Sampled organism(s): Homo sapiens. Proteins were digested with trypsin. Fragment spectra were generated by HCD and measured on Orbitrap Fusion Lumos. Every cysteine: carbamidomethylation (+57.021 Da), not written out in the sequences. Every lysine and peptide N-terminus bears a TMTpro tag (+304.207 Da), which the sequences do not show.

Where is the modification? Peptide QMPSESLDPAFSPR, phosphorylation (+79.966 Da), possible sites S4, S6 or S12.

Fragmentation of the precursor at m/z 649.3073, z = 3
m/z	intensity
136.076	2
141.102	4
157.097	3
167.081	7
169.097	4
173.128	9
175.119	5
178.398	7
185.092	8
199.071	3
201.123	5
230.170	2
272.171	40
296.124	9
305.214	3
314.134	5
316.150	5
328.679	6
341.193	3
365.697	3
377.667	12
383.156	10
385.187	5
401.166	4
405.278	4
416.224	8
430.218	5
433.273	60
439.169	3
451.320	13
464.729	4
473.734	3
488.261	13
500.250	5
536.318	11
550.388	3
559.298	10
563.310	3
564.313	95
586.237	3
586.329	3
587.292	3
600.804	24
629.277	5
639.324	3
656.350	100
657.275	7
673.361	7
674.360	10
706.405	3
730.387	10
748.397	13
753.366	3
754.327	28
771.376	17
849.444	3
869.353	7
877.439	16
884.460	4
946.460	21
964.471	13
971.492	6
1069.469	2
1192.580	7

The ion evidence from y6²⁺ at 377.667, y6 at 754.327 and b6 at 964.471 matches a modified S12 and not a modification on S6. There is a fit between b4 at 748.397, y6 at 754.327 and b5 at 877.439 and S12, and none between b4 at 748.397, y6 at 754.327 and b5 at 877.439 and S4. The position is S12, as in QMPSESLDPAFS(ph)PR.

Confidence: 99%
Peak annotations:
141.102 internal PA-CO
157.097 internal PS-CO
167.081 internal PS-H2O
169.097 internal PA
173.128 internal SL-CO
175.119 y1
185.092 internal PS
201.123 internal SL
272.171 y2
296.124 internal PSE-H2O
305.214 cleaved tag
314.134 internal PSE
316.150 internal SLD
328.679 y6-H3PO4²⁺
341.193 y3-H3PO4
377.667 y6²⁺
401.166 internal PSES
405.278 a1
433.273 b1
439.169 y3
488.261 y4-H3PO4
536.318 a2
559.298 y5-H3PO4
564.313 b2
586.237 y4
629.277 internal PSESLD
656.350 y6-H3PO4
657.275 y5
730.387 b4-H2O
748.397 b4
754.327 y6
771.376 y7-H3PO4
849.444 a5
869.353 y7
877.439 b5
884.460 y8-H3PO4
946.460 b6-H2O
964.471 b6
971.492 y9-H3PO4
1069.469 y9
1192.580 b8